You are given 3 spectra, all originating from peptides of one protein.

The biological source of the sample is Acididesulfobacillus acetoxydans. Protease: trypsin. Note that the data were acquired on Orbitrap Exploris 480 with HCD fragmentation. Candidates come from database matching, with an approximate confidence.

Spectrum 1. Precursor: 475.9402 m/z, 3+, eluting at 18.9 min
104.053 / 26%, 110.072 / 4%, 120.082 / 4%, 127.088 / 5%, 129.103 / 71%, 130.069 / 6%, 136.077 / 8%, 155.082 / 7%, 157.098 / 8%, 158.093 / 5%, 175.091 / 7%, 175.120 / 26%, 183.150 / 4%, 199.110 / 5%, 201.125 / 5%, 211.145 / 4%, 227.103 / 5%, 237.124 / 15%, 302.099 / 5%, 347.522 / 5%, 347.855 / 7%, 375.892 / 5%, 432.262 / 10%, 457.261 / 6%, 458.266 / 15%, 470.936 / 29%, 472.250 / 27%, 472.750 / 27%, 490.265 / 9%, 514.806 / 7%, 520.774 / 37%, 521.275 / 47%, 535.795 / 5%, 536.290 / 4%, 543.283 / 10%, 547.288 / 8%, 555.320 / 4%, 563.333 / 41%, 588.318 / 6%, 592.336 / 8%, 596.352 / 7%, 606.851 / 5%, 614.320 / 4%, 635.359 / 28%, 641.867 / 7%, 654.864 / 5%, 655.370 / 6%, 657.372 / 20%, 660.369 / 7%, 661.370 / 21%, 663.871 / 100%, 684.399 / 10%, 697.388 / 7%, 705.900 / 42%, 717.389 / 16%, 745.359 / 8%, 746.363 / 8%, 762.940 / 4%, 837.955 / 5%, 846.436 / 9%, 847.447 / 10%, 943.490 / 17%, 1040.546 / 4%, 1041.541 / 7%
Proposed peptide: VGGSPLYRPPGLGR (secure, 99%)
Assigned peaks: {"663.871": "y13++", "129.103": "a2", "563.333": "y10++", "635.359": "y12++", "175.120": "y1", "458.266": "y8++", "136.077": "imm. Y", "157.098": "b2", "596.352": "y6", "514.806": "y9++", "655.370": "y13-H2O++ isotope", "158.093": "y1-NH3", "606.851": "y11++", "654.864": "y13-H2O++"}
Probable co-eluting peptide: MALKDADLPPEGLDKER (4+, m/z 475.25): y3 432.262, y4 547.288, y5 660.369, y6 717.389, b7 745.359, y7 846.436, y8 943.490, y9 1040.546

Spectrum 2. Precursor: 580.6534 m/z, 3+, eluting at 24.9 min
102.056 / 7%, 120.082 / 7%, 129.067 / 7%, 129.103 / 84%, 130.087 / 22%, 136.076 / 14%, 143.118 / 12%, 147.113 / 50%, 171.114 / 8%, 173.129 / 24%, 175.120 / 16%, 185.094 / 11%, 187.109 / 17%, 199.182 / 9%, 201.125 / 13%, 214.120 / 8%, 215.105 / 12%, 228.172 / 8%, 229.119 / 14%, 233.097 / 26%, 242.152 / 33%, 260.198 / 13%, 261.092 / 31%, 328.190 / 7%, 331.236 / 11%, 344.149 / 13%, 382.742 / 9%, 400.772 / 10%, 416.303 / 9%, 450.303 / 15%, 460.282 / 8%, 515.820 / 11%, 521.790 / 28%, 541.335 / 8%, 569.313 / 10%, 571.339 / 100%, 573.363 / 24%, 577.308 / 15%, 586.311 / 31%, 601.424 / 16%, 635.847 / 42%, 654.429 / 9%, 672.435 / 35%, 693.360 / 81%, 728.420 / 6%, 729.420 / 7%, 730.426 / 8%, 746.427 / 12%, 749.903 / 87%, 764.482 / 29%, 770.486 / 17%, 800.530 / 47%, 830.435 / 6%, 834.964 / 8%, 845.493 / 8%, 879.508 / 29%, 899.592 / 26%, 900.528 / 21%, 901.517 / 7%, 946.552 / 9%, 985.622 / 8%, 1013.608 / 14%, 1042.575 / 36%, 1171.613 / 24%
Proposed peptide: AGILDVEYDYGKIKR (secure, 99%)
Assigned peaks: {"749.903": "y12++", "693.360": "y11++", "635.847": "y10++", "1042.575": "y8", "242.152": "b3", "586.311": "y9++", "879.508": "y7", "764.482": "y6", "521.790": "y8++", "1171.613": "y9", "175.120": "y1", "601.424": "y5", "577.308": "y9-H2O++", "136.076": "imm. Y", "344.149": "int(DVE)", "416.303": "y3", "382.742": "y6++", "834.964": "y14++", "102.056": "imm. E", "129.067": "b2", "328.190": "int(LDV)"}
Probable co-eluting peptide: EMVKVLEALK (2+, m/z 580.34): y1 147.113, y2 260.198, b2 261.092, y3 331.236, y4 460.282, y5 573.363, y6 672.435, y7 800.530, y8 899.592

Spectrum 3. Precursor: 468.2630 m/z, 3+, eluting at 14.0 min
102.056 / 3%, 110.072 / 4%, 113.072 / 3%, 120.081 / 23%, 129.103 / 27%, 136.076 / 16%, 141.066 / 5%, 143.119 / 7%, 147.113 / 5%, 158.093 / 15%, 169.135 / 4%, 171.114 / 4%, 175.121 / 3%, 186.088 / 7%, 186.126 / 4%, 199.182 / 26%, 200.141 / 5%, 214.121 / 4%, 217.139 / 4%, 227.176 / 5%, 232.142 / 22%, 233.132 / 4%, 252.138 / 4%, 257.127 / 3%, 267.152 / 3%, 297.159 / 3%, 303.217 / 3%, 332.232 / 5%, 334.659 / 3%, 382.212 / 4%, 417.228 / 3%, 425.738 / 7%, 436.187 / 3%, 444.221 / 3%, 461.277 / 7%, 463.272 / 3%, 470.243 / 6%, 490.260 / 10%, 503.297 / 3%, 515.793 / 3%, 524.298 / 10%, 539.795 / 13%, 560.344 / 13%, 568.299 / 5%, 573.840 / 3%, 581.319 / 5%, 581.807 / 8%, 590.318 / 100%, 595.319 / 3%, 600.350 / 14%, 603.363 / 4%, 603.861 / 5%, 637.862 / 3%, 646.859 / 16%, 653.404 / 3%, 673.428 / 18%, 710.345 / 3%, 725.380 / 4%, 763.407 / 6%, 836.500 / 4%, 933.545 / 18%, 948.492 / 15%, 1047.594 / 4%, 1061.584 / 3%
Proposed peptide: NAAVNPYLVEGKK (secure, 99%)
Assigned peaks: {"129.103": "y1-H2O", "933.545": "y8", "673.428": "y6", "136.076": "imm. Y", "158.093": "a2", "600.350": "y11-H2O++", "560.344": "y5", "524.298": "y9++", "186.088": "b2", "461.277": "y4", "470.243": "b5", "147.113": "y1", "332.232": "y3", "1047.594": "y9", "836.500": "y7", "382.212": "int(AVNP)", "102.056": "imm. E", "257.127": "b3", "573.840": "y10++", "515.793": "y9-NH3++"}

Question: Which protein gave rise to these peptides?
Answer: Threonine synthase (DEACI_0294, A0A8S0WHY0).

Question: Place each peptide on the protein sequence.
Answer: AGILDVEYDYGKIKR (32-46), VGGSPLYRPPGLGR (81-94), NAAVNPYLVEGKK (207-219).

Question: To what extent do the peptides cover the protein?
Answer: Residues covered: 42; residues in the protein: 415; coverage: 10%.